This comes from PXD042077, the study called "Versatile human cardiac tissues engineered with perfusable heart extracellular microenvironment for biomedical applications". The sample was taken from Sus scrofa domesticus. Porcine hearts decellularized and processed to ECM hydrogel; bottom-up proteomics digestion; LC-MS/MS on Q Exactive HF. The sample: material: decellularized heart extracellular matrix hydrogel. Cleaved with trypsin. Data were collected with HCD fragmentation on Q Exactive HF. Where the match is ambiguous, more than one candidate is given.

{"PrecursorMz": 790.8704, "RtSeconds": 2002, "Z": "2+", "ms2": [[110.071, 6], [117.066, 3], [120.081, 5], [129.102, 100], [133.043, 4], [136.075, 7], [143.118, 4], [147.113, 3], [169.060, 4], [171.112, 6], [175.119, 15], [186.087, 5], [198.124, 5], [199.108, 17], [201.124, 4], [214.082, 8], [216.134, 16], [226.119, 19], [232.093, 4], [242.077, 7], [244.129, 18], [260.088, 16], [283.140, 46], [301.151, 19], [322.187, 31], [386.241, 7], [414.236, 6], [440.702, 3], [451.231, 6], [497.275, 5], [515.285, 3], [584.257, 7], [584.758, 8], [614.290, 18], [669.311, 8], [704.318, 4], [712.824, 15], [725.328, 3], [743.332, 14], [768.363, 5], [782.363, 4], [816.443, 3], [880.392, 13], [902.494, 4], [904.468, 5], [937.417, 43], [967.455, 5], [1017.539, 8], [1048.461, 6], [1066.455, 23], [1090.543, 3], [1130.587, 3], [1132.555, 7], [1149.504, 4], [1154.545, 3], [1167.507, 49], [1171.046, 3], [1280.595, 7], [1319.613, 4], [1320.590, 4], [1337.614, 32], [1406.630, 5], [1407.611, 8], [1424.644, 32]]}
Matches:
  [+57.0215]-VSGLTEGHEYEFR	leaning, 80%
Fragment ions: 110.071 = imm H; 120.081 = imm F; 129.102 = a1; 136.075 = imm Y; 143.118 = int(GL-CO); 171.112 = int(GL); 175.119 = y1; 216.134 = a2; 226.119 = b2-H2O; 244.129 = b2; 283.140 = b3-H2O; 301.151 = b3; 322.187 = y2; 386.241 = a4; 414.236 = b4; 440.702 = y6 2+; 451.231 = y3; 497.275 = b5-H2O; 515.285 = b5; 584.257 = y9 2+; 584.758 = y9 2+ M+1; 614.290 = y4; 669.311 = y11 2+; 704.318 = y12-NH3 2+; 712.824 = y12 2+; 725.328 = y5-H2O; 743.332 = y5; 782.363 = prec-NH3 2+; 880.392 = y6; 937.417 = y7; 967.455 = b9; 1066.455 = y8; 1149.504 = y9-H2O; 1167.507 = y9; 1280.595 = y10; 1319.613 = y11-H2O; 1320.590 = y11-NH3; 1337.614 = y11; 1406.630 = b12; 1407.611 = y12-NH3; 1424.644 = y12